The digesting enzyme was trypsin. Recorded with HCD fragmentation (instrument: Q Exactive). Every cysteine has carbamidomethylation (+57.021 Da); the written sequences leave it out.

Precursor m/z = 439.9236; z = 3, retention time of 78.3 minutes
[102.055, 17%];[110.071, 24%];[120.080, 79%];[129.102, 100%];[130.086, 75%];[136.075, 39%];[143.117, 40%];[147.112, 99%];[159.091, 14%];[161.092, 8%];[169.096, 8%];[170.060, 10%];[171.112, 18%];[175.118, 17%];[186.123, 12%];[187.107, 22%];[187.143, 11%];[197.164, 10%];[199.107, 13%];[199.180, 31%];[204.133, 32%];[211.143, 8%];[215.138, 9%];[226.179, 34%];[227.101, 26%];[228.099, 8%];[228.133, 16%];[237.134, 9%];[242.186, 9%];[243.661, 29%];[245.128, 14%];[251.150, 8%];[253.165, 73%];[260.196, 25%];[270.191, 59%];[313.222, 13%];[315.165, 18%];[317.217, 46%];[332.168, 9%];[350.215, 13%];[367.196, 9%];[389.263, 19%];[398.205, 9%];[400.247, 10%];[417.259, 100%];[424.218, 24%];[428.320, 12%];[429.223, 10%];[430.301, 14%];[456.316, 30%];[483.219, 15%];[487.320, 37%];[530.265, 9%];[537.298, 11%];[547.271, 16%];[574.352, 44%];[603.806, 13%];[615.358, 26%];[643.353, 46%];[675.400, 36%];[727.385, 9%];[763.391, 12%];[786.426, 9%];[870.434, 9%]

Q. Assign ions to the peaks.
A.
ion	m/z
y1+	147.112
y2+	260.196
y3+	317.217
y4+	430.301
y5+	487.320
y6+	574.352
y7+	675.400
b2+	270.191
b3+	417.259
b5+	643.353
y1-H2O+	129.102
y1-NH3+	130.086
y2-H2O+	242.186
y8-H2O+	786.426
b2-NH3+	253.165
b8-H2O+	870.434
a3+	389.263
a5+	615.358
GI-CO internal	143.117
GI internal	171.112
PE-CO internal	199.107
PE internal	227.101
GIG internal	228.133
FP internal	245.128
SGIG internal	315.165
RFPE internal	530.265
Imm-E	102.055
Imm-F	120.080

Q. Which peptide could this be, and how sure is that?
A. {"IRFPETSGIGIK": "confident"}

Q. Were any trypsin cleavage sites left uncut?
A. 1, located after R2.